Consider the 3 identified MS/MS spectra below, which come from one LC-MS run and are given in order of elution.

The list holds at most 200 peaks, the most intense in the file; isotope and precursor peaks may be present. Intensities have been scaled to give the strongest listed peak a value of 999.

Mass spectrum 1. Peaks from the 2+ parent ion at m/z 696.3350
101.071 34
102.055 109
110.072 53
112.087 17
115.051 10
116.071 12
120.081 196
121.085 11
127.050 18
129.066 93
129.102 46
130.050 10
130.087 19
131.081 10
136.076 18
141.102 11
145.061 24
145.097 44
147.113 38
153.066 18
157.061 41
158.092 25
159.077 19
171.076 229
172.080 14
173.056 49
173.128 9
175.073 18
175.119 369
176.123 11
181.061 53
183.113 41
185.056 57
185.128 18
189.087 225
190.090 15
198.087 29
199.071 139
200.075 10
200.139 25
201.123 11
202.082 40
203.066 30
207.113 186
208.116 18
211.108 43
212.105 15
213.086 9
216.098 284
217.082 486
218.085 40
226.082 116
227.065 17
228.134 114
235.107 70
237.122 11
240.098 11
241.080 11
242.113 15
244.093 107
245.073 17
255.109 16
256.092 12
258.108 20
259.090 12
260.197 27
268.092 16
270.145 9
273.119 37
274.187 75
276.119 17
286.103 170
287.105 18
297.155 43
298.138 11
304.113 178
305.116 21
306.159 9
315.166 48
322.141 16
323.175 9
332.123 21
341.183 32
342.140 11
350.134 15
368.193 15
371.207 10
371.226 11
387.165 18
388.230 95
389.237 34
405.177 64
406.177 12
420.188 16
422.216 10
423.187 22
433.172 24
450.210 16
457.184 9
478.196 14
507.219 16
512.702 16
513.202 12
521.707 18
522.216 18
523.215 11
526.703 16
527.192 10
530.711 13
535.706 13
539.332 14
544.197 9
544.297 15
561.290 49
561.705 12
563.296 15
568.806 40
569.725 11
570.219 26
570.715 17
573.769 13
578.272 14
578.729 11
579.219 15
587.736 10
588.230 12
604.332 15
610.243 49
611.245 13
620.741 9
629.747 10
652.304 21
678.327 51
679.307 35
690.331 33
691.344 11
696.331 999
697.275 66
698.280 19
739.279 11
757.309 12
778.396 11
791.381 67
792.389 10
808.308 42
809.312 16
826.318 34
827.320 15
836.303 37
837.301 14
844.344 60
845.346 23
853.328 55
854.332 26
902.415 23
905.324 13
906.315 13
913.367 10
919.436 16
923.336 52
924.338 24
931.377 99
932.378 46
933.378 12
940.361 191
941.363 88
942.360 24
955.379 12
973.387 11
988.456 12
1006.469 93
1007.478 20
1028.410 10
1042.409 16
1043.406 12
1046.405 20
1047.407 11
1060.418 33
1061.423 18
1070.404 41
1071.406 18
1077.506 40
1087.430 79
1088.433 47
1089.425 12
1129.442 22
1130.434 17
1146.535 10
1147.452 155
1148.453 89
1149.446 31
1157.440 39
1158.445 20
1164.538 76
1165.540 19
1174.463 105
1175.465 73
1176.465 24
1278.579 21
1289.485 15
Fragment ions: 228.134 is b2 | 102.055 is imm(E) | 1006.469 is y9 | 1164.538 is y11 | 791.381 is y7 | 561.290 is y5 | 315.166 is b3 | 129.102 is y1-H2O | 211.108 is b2-NH3 | 297.155 is b3-H2O | 1077.506 is y10 | 147.113 is y1 | 101.071 is imm(Q) | 690.331 is y6 | 260.197 is y2 | 200.139 is a2 | 902.415 is y8-NH3 | 1278.579 is y12 | 1007.478 is y9 13C | 1165.540 is y11 13C | 130.087 is y1-NH3 | 919.436 is y8 | 368.193 is b4-H2O | 573.769 is y11-H2O 2+ | 988.456 is y9-H2O | 371.226 is y3-H2O | 298.138 is b3-NH3 | 1146.535 is y11-H2O | 792.389 is y7 13C
Candidate peptides:
1. INSASQTEGDELK: probable

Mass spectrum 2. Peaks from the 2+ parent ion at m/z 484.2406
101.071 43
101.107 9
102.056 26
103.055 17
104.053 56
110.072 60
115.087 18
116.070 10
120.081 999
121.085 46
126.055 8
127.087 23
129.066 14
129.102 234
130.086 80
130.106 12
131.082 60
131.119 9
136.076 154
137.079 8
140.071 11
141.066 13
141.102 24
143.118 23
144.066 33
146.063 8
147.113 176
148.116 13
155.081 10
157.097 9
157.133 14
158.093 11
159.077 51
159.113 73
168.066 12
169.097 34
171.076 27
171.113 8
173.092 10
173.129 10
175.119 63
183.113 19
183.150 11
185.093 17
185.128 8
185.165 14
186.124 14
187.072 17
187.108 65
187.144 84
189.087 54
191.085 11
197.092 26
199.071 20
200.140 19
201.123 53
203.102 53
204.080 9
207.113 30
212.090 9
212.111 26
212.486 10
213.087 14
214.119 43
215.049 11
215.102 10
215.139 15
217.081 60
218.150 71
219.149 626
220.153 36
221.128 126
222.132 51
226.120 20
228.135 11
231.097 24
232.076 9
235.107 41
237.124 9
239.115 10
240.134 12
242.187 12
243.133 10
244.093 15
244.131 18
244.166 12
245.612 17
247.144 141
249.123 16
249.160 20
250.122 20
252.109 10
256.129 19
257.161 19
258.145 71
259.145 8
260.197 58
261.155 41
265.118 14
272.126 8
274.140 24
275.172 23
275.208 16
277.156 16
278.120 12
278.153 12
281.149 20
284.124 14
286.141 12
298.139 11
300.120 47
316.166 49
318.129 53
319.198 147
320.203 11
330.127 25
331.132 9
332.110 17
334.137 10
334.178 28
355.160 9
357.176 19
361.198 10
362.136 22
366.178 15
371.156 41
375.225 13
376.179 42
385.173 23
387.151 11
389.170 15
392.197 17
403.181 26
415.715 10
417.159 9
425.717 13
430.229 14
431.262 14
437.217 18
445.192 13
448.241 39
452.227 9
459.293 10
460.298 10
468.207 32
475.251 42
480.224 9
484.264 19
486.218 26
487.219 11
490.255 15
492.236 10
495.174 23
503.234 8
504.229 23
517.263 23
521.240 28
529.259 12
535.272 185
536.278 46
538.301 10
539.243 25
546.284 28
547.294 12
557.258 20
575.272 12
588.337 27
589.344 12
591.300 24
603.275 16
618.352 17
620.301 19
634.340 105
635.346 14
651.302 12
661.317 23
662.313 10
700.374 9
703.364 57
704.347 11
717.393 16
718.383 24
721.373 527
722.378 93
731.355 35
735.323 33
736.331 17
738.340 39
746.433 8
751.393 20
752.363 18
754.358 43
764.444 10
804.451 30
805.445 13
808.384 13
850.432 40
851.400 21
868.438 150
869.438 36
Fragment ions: 129.102 is y1-H2O | 147.113 is y1 | 136.076 is imm(Y) | 130.086 is y1-NH3 | 217.081 is b2 | 189.087 is a2 | 376.179 is y3 | 475.251 is y4 | 261.155 is y2 | 588.337 is y5 | 362.136 is b3-H2O | 199.071 is b2-H2O | 751.393 is y6 | 244.131 is y2-NH3 | 148.116 is y1 13C | 589.344 is y5 13C | 130.106 is y1-H2O 13C | 101.107 is imm(K) | 137.079 is imm(Y) 13C
Candidate peptides:
1. DTYIVDNK: probable
Looks chimeric with: VFSVSETAK [z=2] - 218.150 is y2 | 247.144 is b2 | 319.198 is y3 | 334.178 is b3 | 448.241 is y4 | 535.272 is y5 | 634.340 is y6 | 721.373 is y7 | 868.438 is y8

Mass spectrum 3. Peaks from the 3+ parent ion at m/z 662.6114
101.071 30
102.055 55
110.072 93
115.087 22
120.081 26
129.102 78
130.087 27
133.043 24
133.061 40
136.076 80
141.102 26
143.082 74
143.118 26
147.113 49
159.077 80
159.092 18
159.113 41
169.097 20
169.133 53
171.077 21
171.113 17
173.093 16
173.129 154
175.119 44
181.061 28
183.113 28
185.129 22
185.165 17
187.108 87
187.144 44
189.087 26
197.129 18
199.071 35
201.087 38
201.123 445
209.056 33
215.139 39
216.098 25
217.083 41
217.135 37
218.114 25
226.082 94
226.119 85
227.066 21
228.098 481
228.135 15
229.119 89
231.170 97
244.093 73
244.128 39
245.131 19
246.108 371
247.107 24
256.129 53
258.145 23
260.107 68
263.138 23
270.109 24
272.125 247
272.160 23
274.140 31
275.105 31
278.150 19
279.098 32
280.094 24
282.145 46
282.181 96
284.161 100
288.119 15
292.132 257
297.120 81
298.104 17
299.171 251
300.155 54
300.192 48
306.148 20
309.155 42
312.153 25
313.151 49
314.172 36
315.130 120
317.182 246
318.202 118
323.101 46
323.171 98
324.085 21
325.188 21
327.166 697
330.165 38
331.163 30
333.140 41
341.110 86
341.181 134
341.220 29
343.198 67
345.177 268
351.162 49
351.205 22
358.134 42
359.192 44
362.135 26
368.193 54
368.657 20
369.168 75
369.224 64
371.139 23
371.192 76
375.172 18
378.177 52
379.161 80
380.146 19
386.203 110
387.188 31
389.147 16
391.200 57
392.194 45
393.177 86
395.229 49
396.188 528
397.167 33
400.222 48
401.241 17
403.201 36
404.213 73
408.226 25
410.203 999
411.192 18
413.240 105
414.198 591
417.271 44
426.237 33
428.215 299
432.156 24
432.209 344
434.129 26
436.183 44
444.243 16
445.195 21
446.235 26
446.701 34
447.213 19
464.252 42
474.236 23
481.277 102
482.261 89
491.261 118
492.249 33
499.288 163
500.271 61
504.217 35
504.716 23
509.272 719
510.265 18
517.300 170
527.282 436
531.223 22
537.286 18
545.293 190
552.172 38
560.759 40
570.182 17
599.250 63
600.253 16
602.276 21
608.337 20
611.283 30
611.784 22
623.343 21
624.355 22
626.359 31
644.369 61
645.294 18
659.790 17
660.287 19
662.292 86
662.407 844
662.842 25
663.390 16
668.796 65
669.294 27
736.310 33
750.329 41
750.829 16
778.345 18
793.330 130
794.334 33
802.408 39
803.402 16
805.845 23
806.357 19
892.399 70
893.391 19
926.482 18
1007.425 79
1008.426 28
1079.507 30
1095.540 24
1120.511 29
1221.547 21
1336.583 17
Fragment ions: 793.330 is y6 | 226.082 is b2-H2O | 110.072 is imm(H) | 341.110 is b3-H2O | 136.076 is imm(Y) | 1007.425 is y8 | 129.102 is y1-H2O | 244.093 is b2 | 892.399 is y7 | 668.796 is y11 2+ | 599.250 is y4 | 102.055 is a1 | 147.113 is y1 | 436.183 is y3 | 750.329 is y12 2+ | 560.759 is y9 2+ | 504.217 is y8 2+ | 446.701 is y7 2+ | 736.310 is y5 | 794.334 is y6 13C | 397.167 is y6 2+ | 611.283 is y10 2+ | 101.071 is imm(Q) | 1120.511 is y9 | 1008.426 is y8 13C | 130.087 is y1-NH3 | 669.294 is y11 2+ 13C | 216.098 is a2 | 133.043 is imm(C(cam)) | 805.845 is y13-NH3 2+ | 258.145 is y2-H2O | 504.716 is y8 2+ 13C | 611.784 is y10 2+ 13C | 227.066 is b2-NH3 | 602.276 is y10-H2O 2+ | 1221.547 is y10 | 368.657 is y5 2+ | 660.287 is y11-NH3 2+ | 659.790 is y11-H2O 2+ | 1336.583 is y11 | 600.253 is y4 13C | 750.829 is y12 2+ 13C
Candidate peptides:
1. ENDQYDTLDVGHYC[+57.0215]EK: probable

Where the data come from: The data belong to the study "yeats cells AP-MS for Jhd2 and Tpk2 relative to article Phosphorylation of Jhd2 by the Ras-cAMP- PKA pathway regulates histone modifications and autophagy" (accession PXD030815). The sample was obtained from Saccharomyces cerevisiae. Experimental condition: material: affinity-purified protein complexes from cell lysate; medium: YPD rich medium; time: grown to OD600 1.0; extract: anti-FLAG or IgG bead affinity purification, on-bead trypsin digest. The proteins had been digested by trypsin. Note that the data were acquired on Q Exactive HF with HCD fragmentation.